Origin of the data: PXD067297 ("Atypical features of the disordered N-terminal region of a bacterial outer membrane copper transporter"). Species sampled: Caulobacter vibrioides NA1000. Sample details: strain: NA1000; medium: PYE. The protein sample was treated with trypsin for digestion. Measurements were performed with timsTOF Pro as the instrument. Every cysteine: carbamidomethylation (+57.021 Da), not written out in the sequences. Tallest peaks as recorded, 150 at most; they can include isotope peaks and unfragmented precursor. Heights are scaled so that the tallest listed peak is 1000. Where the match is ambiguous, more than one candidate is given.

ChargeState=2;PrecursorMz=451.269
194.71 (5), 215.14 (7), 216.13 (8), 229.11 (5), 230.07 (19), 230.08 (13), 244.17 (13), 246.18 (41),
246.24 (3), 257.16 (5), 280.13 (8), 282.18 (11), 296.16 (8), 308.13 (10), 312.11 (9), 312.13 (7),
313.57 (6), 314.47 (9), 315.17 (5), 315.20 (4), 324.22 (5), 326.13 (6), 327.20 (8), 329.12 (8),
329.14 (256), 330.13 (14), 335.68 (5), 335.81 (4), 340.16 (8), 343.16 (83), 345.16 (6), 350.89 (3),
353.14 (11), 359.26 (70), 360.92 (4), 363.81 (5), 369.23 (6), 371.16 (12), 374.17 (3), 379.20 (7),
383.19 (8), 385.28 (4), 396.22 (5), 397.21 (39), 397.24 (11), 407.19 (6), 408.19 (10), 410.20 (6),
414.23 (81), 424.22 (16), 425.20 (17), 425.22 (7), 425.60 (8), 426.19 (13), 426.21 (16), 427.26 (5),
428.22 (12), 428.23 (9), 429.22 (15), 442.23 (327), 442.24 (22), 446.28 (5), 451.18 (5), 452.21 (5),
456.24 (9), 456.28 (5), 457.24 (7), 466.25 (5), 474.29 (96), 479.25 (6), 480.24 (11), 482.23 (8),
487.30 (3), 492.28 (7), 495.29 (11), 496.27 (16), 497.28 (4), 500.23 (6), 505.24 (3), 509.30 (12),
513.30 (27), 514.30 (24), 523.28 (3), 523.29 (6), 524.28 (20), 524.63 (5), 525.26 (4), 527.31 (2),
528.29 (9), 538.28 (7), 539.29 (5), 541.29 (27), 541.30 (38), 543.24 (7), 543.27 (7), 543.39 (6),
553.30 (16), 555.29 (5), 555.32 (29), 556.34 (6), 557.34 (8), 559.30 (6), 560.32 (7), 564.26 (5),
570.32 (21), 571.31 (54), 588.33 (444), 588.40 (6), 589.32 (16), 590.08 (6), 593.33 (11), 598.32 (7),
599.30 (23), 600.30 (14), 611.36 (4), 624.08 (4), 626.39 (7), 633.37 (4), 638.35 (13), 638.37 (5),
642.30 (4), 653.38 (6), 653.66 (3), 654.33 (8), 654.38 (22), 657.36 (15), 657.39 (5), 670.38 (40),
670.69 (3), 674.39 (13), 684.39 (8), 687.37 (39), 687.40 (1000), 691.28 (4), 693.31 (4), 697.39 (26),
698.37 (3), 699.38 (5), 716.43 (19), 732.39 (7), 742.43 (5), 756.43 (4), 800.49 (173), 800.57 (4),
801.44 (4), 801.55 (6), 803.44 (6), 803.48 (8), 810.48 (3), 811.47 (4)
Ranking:
#1 TLVNDLVK [99%]
PTMs: none
Molecular formula: C40H72N10O13
Calculated monoisotopic mass: 900.5280 Da
Share of listed intensity explained: 68%
Protein match: Glutamate--tRNA ligase (gltX, Q9A721)
Species: Caulobacter vibrioides
Neutral mass: 900.523 Da
Residues whose order the peaks leave open: V7-K8
Interpreted peaks:
mz,ion
215.14,b2
230.07,internal-ND
246.18,y2
327.20,internal-LVN
329.14,internal-VND
335.68,y6-NH3^2
343.16,internal-NDL
359.26,y3
442.23,internal-LVND
456.28,y4-H2O
474.29,y4
525.26,b5-H2O
543.27,b5
570.32,y5-H2O
571.31,y5-NH3
588.33,y5
638.35,b6-H2O
670.38,y6-NH3
687.40,y6
800.49,y7